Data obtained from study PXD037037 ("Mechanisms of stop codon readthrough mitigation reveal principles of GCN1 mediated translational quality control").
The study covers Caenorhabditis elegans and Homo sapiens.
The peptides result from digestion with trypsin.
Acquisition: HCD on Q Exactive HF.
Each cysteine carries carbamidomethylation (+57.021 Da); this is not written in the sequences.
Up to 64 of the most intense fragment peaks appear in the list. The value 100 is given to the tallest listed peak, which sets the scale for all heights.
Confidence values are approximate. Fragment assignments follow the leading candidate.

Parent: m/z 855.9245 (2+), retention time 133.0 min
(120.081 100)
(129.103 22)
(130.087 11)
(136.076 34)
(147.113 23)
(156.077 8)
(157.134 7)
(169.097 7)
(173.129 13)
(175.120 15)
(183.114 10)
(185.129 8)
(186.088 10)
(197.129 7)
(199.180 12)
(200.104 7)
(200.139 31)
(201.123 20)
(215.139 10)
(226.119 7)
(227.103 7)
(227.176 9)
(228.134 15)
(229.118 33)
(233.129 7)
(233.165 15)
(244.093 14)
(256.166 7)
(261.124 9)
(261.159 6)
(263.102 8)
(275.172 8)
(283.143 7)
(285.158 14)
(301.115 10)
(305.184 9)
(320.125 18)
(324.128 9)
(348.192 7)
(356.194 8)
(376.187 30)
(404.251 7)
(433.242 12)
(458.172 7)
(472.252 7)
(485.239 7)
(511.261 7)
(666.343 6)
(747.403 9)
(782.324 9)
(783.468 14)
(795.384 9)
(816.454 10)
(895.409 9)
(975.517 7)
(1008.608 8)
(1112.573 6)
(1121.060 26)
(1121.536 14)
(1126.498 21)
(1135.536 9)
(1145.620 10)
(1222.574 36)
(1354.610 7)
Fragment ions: 147.113 = y1 | 305.184 = y3 | 433.242 = y4 | 747.403 = y7 | 975.517 = y9 | 1135.536 = y10 | 1222.574 = y11 | 229.118 = b2 | 376.187 = b3 | 129.103 = y1-H2O | 130.087 = y1-NH3 | 200.139 = y2-H2O | 201.123 = a2 | 348.192 = a3 | 120.081 = imm. F
Putative IDs:
#1 IDFISCDLNSLQSAK (prob. 99%)
Modifications: only the fixed ones
Formula: C73H119N19O26S
Matched intensity: 41%
Backbone bonds with an ion: 9 of 14
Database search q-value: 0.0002
Protein: DeHydrogenases, Short chain (CELE_F32A5.8, Q95QH4)
Protein positions: 89-103
Organism: Caenorhabditis elegans
Neutral mass: 1709.834 Da
Order not shown by the fragments: I1-D2, D7-L8, N9-L11, S13-A14